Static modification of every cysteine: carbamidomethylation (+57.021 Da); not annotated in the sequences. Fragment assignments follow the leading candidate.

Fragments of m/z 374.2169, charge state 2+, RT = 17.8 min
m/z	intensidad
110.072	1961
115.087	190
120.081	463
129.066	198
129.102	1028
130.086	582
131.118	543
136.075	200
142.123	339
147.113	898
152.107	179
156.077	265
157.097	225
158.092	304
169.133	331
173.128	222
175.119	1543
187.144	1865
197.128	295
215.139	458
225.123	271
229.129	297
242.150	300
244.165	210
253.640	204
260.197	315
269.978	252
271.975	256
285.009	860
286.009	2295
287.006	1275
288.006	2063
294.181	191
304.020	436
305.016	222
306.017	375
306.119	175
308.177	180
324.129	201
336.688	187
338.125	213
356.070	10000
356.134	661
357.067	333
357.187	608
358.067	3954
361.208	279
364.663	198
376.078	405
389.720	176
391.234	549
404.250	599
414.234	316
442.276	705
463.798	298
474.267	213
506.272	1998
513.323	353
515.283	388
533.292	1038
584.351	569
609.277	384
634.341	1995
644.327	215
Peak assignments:
- y_6, 634.341
- a_2, 187.144
- y_5, 533.292
- y_1-H2O, 129.102
- y_1, 147.113
- y_4, 404.250
- y_1-NH3, 130.086
- b_2, 215.139
- y_5-H2O, 515.283
- y_2, 260.197
- b_2-H2O, 197.128
Matches:
* LTEGSLK, very high, 99%
Modified residues: none | Precursor error: +2.4 ppm | Intensity explained: 19% | Cleavages seen: 5 of 6 | Observed mass: 746.419 Da

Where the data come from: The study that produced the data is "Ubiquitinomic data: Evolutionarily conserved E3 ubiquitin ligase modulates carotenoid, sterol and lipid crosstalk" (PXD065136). The sample analysed here came from Phaffia rhodozyma. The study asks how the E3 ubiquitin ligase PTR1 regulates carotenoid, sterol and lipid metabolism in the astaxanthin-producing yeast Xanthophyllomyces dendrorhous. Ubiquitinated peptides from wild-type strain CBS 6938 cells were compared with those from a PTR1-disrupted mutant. The sample: strain: CBS 6938; material: cells; time: 12 h culture; extract: K-ε-GG ubiquitin remnant peptide enrichment. The peptides come from proteins digested with trypsin. The fragmentation method was HCD, and the measurements were made on Q Exactive HF-X.